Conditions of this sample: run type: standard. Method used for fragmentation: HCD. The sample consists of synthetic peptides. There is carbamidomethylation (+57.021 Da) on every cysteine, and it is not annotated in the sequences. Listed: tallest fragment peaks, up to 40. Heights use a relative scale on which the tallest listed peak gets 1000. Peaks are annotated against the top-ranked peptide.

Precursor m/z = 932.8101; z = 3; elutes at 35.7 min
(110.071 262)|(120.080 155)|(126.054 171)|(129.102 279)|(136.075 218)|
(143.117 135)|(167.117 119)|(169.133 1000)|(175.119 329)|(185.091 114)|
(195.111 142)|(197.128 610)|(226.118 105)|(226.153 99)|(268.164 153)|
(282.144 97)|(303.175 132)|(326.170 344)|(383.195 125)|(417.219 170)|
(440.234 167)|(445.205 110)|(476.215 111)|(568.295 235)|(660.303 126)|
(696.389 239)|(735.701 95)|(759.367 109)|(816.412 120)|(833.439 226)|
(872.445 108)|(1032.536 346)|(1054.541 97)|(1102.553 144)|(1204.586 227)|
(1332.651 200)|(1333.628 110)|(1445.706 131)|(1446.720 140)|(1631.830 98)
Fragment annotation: 175.119 y1; 303.175 y2; 440.234 y3; 568.295 y4; 696.389 y5; 833.439 y6; 1032.536 y8; 1204.586 y10; 1332.651 y11; 1631.830 y14; 816.412 y14²⁺; 1102.553 y19²⁺; 268.164 b3; 143.117 a2; 167.117 internal PP-CO; 169.133 internal PV-CO; 185.091 internal PS; 195.111 internal PP; 197.128 internal PV; 282.144 internal PPS; 326.170 internal PVE; 445.205 internal PPSY; 476.215 internal PSYQ; 110.071 imm H; 136.075 imm Y
ID: GLPVEPPPSYQSVIQGDAQHKQHQR
Certainty: very high
Mods: none
Chemical formula: C122H190N38O38
Explained intensity: 74%
Cleavages seen: 12 of 24
Residues whose order the peaks leave open: G1-P3, V4-P6, P7-Q11, S12-I14, G16-D17, A18-Q19